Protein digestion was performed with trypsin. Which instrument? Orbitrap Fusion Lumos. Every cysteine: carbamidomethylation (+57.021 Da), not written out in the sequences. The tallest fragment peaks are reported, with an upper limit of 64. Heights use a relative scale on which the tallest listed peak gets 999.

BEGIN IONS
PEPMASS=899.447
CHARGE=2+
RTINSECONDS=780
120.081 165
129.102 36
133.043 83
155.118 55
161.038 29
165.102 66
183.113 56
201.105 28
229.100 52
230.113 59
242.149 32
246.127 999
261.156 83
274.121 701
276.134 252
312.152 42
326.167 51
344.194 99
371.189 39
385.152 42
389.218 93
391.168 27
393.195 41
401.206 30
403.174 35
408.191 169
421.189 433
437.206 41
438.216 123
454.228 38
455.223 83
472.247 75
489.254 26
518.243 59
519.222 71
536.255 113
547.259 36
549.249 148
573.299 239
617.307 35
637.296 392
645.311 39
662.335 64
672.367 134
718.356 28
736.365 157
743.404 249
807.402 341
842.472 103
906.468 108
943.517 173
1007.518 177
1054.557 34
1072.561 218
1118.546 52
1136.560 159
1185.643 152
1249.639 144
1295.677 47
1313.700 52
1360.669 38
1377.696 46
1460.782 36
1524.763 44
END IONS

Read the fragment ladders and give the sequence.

A neutral mass of 1796.879 Da follows from the precursor at m/z 899.447 with charge 2+.

Starting from water plus a proton (19.018), the y series reads from the C-terminus:
y2 261.156: +242.138 = maybe E + L/I, or K + N; order not shown
y3 408.191: +147.035 = M(+15.99)
y4 536.255: +128.064 = Q
y5 637.296: +101.041 = T
y6 736.365: +99.069 = V
y7 807.402: +71.037 = A
y8 906.468: +99.066 = V
y9 1007.518: +101.050 = T
y10 1136.560: +129.042 = E
y11 1249.639: +113.079 = L/I
y12 1377.696: +128.057 = Q
y13 1524.763: +147.067 = F
Difference between MH+ and the last y ion: 273.12 = maybe C(+57.02) + L/I, or S + W; order not shown

b ions: N-terminus first, starting mass one proton (1.007):
b2 274.121: +273.114 = maybe C(+57.02) + L/I, or S + W; order not shown
b3 421.189: +147.068 = F
b4 549.249: +128.060 = Q
b5 662.335: +113.086 = L/I

Partial sequence: [gap 273.114]FQLETVAVTQM(+15.99)[gap 242.138]. Each L may be isoleucine.

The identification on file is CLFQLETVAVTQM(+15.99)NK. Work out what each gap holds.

273.114 Da is C(+57.02)L, whose residues add up to 273.115.
242.138 Da is NK, whose residues add up to 242.138.
The whole peptide comes to 1796.880 Da, against 1796.879 measured.

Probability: 0.99
Explained peaks:
* 120.081 = imm(F)
* 129.102 = y1-H2O
* 133.043 = a1
* 230.113 = internal TQ
* 242.149 = internal QL
* 246.127 = a2
* 261.156 = y2
* 274.121 = b2
* 276.134 = internal FQ
* 344.194 = y3-CH4SO
* 371.189 = internal QLE
* 389.218 = internal LFQ
* 391.168 = y3-NH3
* 393.195 = a3
* 408.191 = y3
* 421.189 = b3
* 519.222 = y4-NH3
* 536.255 = y4
* 549.249 = b4
* 573.299 = y5-CH4SO
* 637.296 = y5
* 645.311 = b5-NH3
* 662.335 = b5
* 672.367 = y6-CH4SO
* 718.356 = y6-H2O
* 736.365 = y6
* 743.404 = y7-CH4SO
* 807.402 = y7
* 842.472 = y8-CH4SO
* 906.468 = y8
* 943.517 = y9-CH4SO
* 1007.518 = y9
* 1072.561 = y10-CH4SO
* 1118.546 = y10-H2O
* 1136.560 = y10
* 1185.643 = y11-CH4SO
* 1249.639 = y11
* 1313.700 = y12-CH4SO
* 1360.669 = y12-NH3
* 1377.696 = y12
* 1524.763 = y13